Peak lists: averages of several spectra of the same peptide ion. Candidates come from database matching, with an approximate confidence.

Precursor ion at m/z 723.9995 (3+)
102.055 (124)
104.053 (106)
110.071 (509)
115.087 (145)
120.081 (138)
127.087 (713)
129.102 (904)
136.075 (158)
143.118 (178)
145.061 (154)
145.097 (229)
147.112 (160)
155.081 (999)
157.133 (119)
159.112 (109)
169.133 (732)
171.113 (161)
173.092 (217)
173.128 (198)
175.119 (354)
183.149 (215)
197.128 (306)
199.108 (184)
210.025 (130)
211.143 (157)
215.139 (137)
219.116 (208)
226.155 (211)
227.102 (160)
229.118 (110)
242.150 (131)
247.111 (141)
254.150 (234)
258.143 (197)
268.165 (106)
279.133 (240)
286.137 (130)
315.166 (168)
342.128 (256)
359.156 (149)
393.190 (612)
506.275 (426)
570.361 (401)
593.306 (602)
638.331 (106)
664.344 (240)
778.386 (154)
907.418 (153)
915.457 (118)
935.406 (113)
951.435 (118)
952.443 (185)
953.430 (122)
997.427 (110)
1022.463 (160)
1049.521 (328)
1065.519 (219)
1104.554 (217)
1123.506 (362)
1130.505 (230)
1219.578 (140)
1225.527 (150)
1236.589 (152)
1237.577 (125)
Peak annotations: [(175.119, "y(1) +R"), (393.190, "y(3) +SM"), (506.275, "y(4) +I"), (593.306, "y(5) +S"), (664.344, "y(6) +A"), (778.386, "y(7) +N"), (1022.463, "y(9) +DE"), (1123.506, "y(10) +T"), (1236.589, "y(11) +L"), (102.055, "imm(E)"), (104.053, "imm(M)"), (110.071, "imm(H)"), (1237.577, "y(11) iso1")]
Peptide: PQHVIC(+119.00)HLTDENASISMR 99%
Modifications: cysteinylation on C6 | Elemental formula: C88H144N28O30S3 | Monoisotopic mass: 2168.9765 Da | Bond coverage: 9 of 17

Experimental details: Sample organism: Escherichia coli. Fragmentation technique: HCD.